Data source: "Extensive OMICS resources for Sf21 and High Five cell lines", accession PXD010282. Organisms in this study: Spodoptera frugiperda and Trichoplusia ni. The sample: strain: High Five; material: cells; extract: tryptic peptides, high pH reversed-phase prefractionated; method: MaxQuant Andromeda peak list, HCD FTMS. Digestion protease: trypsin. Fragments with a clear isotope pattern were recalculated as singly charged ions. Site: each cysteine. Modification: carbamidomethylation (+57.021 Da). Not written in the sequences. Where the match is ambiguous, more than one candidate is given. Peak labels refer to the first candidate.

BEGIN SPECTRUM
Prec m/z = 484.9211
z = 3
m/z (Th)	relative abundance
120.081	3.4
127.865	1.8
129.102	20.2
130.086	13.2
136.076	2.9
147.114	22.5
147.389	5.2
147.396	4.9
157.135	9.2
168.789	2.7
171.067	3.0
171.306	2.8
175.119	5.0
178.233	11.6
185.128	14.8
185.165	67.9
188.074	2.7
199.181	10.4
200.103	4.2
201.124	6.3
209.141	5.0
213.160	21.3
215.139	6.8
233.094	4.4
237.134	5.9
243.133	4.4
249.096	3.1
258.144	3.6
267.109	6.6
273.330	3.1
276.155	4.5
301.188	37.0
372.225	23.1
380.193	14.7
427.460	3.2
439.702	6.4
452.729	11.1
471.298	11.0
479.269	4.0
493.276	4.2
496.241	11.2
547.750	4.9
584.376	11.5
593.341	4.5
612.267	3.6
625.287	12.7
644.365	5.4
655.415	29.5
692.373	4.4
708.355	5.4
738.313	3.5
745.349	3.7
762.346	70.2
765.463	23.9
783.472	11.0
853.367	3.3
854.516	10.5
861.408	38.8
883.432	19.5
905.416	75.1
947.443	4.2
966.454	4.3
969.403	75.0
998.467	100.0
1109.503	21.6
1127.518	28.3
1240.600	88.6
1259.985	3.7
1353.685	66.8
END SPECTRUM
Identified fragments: y1 at 147.114 | y2 at 276.155 | y4 at 496.241 | y5 at 625.287 | y6 at 762.346 | y7 at 861.408 | y8 at 998.467 | y9 at 1127.518 | y10 at 1240.600 | y11 at 1353.685 | b2 at 213.160 | b8²⁺ at 479.269 | y1-H2O at 129.102 | y1-NH3 at 130.086 | y2-H2O at 258.144 | y9-H2O at 1109.503 | a2 at 185.165 | int. HV-CO at 209.141 | int. LE-CO at 215.139 | int. HV at 237.134 | int. LE at 243.133 | int. EH at 267.109 | int. LEH at 380.193 | int. LLEH at 493.276 | imm(Y) at 136.076
Match: VLLEHVHEGYEK, probability 99%
Modified residues: none
Calculated monoisotopic mass: 1451.7409 Da
Observed mass: 1451.741 Da
Residues the ladder does not order: G9-Y10